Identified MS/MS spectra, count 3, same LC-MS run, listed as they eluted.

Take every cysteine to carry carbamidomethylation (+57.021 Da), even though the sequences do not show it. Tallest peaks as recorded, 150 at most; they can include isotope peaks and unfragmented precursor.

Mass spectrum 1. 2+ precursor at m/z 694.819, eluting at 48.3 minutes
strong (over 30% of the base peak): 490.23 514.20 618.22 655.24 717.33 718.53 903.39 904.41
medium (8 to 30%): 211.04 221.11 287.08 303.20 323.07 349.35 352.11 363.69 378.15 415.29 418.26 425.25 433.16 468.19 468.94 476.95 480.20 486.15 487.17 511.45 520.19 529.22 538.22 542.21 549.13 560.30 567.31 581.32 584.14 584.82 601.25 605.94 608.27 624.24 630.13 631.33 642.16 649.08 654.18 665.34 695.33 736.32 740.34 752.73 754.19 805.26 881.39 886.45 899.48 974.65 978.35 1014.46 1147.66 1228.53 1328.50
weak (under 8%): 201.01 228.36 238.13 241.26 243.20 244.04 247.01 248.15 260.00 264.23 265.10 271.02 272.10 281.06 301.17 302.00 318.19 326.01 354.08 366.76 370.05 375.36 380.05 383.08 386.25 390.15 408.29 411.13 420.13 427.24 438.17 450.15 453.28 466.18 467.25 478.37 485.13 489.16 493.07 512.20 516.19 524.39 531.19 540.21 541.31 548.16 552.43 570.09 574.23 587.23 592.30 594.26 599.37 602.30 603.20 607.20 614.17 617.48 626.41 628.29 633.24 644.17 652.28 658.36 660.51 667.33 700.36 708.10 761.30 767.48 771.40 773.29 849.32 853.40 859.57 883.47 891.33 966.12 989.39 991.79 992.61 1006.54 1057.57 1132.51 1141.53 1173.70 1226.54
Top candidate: AGNGDAWVQDGNGK 99%
Chemical formula: C57H85N19O22 | Backbone bonds with an ion: 8 of 13 | Measured neutral mass: 1387.623 Da | Order not fixed by the main ion series: A1-N3, G4-D5, N12-K14
Peak assignments:
b3 243.20
y3-NH3 301.17
y3 318.19
b5 415.29
b6-H2O 468.19
b6 486.15
y5 490.23
y6-NH3 601.25
y6-NH3 isotope 602.30
y6 618.22
b7-H2O 654.18
b7-NH3 655.24
y7 717.33
y7 isotope 718.53
b8 771.40
b9-H2O 881.39
b9 899.48
y8 903.39
b10 1014.46

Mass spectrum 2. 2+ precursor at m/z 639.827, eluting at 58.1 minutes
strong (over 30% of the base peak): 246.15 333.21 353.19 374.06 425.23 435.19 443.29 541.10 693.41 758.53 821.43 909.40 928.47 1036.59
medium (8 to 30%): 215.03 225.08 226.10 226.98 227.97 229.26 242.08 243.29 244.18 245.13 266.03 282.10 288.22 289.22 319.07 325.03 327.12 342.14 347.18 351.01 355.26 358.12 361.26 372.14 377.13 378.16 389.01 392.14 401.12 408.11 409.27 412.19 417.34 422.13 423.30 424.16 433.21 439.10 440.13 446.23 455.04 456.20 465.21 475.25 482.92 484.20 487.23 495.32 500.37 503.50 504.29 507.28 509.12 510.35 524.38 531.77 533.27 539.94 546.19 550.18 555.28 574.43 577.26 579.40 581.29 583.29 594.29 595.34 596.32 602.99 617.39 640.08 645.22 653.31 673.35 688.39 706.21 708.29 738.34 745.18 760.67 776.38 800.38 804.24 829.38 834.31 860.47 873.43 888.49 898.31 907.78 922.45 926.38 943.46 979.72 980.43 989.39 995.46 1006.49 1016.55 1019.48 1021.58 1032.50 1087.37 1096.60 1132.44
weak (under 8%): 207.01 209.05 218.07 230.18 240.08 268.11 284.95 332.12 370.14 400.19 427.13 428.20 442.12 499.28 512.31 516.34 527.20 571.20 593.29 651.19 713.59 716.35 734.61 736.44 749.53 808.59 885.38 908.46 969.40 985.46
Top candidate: ELQSQCSLSVK 99%
Chemical formula: C52H91N15O20S | Backbone bonds with an ion: 8 of 10 | Measured neutral mass: 1277.639 Da | Order not fixed by the main ion series: E1-L2, V10-K11
Peak assignments:
b2-H2O 225.08
y2 246.15
y3 333.21
b3-H2O 353.19
y4-H2O 428.20
b4-H2O 440.13
y4 446.23
y5-NH3 516.34
y5 533.27
y6 693.41
y7 821.43
y8 908.46
b8-H2O 928.47
y9 1036.59

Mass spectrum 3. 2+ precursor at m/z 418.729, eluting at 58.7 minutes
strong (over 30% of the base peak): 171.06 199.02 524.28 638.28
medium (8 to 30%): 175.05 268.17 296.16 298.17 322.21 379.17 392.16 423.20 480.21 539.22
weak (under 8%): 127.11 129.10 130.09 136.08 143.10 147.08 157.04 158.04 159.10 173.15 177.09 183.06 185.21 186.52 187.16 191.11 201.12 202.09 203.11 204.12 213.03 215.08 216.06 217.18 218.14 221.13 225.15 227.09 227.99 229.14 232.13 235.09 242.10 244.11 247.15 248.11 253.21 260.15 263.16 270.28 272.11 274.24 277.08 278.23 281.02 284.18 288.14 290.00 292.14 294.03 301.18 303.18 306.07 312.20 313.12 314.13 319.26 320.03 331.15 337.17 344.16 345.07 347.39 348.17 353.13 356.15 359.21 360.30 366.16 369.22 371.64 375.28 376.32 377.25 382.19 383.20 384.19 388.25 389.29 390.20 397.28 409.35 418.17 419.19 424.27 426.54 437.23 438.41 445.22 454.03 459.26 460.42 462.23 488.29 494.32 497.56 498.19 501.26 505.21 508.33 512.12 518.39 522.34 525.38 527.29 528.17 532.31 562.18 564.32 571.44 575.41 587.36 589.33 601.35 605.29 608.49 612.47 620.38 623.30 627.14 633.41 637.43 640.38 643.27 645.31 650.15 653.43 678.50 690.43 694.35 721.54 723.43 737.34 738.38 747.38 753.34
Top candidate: VVVFCGR 90%
Chemical formula: C37H61N11O9S | Backbone bonds with an ion: 5 of 6 | Source protein: Glycosyl transferases group 1 family protein (CGC20_36695, A0A0R6YAV9) | Measured neutral mass: 835.443 Da | Order not fixed by the main ion series: none
Peak assignments:
y1-NH3 158.04
a2 171.06
y1 175.05
b2 199.02
y2-NH3 215.08
y2 232.13
b3 298.17
y3 392.16
y4 539.22
y5 638.28

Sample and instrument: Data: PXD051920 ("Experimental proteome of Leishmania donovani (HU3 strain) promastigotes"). The sample comes from Leishmania donovani. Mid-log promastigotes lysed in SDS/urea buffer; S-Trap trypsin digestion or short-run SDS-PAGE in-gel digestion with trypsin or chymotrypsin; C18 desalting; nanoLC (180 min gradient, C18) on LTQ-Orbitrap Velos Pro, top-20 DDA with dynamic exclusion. Sample conditions: strain: HU3; material: promastigote cells; time: mid-logarithmic growth phase; medium: RPMI with 10% fetal bovine serum and hemin. Proteins were subjected to digestion with trypsin. The spectra were recorded on LTQ Orbitrap Velos. Fragments were measured at unit resolution, so match them within 0.5 m/z.